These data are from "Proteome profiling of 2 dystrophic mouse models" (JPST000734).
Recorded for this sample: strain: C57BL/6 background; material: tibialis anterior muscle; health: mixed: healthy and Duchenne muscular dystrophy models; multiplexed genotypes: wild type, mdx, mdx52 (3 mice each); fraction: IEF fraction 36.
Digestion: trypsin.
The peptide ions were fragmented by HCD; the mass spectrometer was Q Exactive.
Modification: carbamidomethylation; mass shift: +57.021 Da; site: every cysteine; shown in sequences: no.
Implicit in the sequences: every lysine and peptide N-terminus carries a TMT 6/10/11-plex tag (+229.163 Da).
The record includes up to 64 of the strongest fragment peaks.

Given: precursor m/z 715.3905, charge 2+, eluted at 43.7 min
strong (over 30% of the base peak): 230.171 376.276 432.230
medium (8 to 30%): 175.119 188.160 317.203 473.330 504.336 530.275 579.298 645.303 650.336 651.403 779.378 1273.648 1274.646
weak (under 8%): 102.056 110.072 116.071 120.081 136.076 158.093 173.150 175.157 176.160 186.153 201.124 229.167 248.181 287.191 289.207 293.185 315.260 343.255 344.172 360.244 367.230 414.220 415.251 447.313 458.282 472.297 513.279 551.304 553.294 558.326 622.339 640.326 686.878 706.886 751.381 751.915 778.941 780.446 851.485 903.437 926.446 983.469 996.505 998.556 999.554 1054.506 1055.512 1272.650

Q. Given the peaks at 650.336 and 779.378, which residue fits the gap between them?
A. For a gap of 129.042, the match is glutamate (E), with residue mass 129.043.

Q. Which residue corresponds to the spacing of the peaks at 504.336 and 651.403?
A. The gap amounts to 147.067; the matching residue is phenylalanine (F) at residue mass 147.068.

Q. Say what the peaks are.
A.
376.276  y1 +K
447.313  y2 +A
504.336  y3 +G
651.403  y4 +F
780.446  y5 +E
851.485  y6 +A
998.556  y7 +F
317.203  b1 +S
432.230  b2 +D
579.298  b3 +F
650.336  b4 +A
779.378  b5 +E
926.446  b6 +F
983.469  b7 +G
1054.506  b8 +A
414.220  b2-H2O
289.207  a1
551.304  a3
622.339  a4
751.381  a5
102.056  imm E
120.081  imm F
230.171  intact tag
999.554  y7 isotope
1055.512  b8 isotope

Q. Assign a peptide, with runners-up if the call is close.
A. SDFAEFGAK
Estimated confidence: firm

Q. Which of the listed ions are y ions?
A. y1, y2, y3, y4, y5, y6 and y7.

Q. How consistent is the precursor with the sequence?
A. Compared with the calculated m/z (715.3900), the error amounts to +0.7 ppm.

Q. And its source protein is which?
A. Serine/threonine/tyrosine-interacting-like protein 2 (Styxl2, Q148W8), residues 1057 to 1065.

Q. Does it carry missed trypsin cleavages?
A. No missed sites.